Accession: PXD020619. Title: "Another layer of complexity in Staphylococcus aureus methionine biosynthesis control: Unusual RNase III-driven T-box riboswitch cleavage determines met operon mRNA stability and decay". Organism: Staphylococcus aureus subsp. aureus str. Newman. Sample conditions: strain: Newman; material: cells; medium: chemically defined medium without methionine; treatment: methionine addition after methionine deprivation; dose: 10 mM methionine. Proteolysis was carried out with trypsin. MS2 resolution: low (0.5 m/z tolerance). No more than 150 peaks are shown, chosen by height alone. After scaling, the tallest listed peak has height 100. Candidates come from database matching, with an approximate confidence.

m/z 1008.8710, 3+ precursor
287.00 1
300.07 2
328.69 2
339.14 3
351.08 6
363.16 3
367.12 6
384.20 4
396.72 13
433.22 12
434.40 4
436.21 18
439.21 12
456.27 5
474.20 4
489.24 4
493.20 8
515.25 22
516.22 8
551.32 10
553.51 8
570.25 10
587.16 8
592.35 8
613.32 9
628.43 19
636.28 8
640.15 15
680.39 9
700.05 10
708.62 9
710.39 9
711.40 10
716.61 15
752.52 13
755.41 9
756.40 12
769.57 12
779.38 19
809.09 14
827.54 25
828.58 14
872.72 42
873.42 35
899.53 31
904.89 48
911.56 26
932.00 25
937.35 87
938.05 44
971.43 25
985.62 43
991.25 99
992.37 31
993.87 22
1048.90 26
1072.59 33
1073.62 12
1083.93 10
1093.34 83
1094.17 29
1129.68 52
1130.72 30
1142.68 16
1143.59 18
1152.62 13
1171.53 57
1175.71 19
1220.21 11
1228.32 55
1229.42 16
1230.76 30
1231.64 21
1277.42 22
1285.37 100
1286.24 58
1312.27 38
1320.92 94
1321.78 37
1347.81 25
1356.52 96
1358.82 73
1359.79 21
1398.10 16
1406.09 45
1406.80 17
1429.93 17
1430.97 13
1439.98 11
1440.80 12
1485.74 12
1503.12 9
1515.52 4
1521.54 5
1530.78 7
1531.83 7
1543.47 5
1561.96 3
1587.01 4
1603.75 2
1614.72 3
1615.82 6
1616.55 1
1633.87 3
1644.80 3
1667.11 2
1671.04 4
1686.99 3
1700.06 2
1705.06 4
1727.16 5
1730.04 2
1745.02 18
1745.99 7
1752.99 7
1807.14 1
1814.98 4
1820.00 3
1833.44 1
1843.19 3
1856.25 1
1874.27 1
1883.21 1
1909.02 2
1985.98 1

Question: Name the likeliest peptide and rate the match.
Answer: LTVAANNGVAQIKPTNSGLYTTVYDKTGK
Reliability: secure, 99%

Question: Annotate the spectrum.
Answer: 433.22 [y4], 711.40 [y6], 1175.71 [y10], 1745.02 [y16], 872.72 [y16²⁺], 937.35 [y17²⁺], 1985.98 [y18], 993.87 [y18²⁺], 1093.34 [y20²⁺], 1142.68 [y21²⁺], 1171.53 [y22²⁺], 1228.32 [y23²⁺], 1285.37 [y24²⁺], 1320.92 [y25²⁺], 1356.52 [y26²⁺], 904.89 [y26³⁺], 1406.09 [y27²⁺], 971.43 [y28³⁺], 570.25 [b6], 1152.62 [b12], 1439.98 [b28²⁺], 367.12 [b4-H2O], 680.39 [b14-H2O²⁺], 911.56 [y8 or b10], 434.40 [y4+i], 1745.99 [y16+i]

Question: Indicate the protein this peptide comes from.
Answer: Bifunctional autolysin (atl, P0C5Z8), residues 441 to 469; number of other genes with the same peptide: 16.

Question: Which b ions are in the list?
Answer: b6, b12 and b28.

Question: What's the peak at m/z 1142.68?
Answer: The peak at m/z 1142.68 is the ion y21²⁺, which here means the last 21 residues (VAQIKPTNSGLYTTVYDKTGK), charge 2+.

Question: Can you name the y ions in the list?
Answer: y4, y6, y10, y16, y17, y18, y20, y21, y22, y23, y24, y25, y26, y27 and y28.